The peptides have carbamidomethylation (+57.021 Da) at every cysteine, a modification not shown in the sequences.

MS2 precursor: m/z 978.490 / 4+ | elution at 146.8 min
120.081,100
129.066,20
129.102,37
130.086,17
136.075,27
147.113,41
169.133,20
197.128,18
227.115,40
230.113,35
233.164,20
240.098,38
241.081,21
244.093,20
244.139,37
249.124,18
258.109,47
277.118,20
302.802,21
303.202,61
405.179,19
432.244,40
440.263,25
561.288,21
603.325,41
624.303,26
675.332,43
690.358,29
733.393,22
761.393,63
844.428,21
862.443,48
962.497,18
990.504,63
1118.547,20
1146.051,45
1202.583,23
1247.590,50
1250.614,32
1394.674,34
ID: SRPVYSATQQEFILGENQDELRVPMTFVNEEGVK
Certainty: very strong
Modified residues: none
Explained intensity: 91%
Bond coverage: 18 of 33
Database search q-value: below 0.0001
Peak annotations:
120.081: imm F
761.393: b(7)
990.504: b(9)
303.202: y(3)
1247.590: b(11)
862.443: b(8)
258.109: internal QE
1146.051: y(20) 2+
675.332: y(6)
603.325: b(5)
147.113: y(1)
432.244: y(4)
227.115: b(2)-NH3
240.098: internal QE-H2O
244.139: b(2)
129.102: y(1)-H2O
230.113: internal TQ
1394.674: b(12)
1250.614: y(11)
690.358: b(6)
136.075: imm Y
624.303: b(11) 2+
440.263: b(4)
1202.583: y(21) 2+
844.428: b(8)-H2O
561.288: y(5)
169.133: internal PV-CO
1118.547: b(10)
277.118: internal EF
244.093: internal EN
405.179: internal QEF
197.128: internal PV
249.124: internal TF
130.086: y(1)-NH3

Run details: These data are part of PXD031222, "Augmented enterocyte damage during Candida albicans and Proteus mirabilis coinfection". Organisms in this study: Candida albicans and Proteus mirabilis HI4320. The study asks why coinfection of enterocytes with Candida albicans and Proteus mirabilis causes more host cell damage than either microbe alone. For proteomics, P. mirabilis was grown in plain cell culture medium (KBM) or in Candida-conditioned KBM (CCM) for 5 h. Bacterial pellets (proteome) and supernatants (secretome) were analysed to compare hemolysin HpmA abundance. Experimental condition: strain: HI4320; medium: KBM cell culture medium; treatment: none (unconditioned medium); time: 5 h. The peptides result from digestion with trypsin. Instrument for these spectra: Q Exactive HF.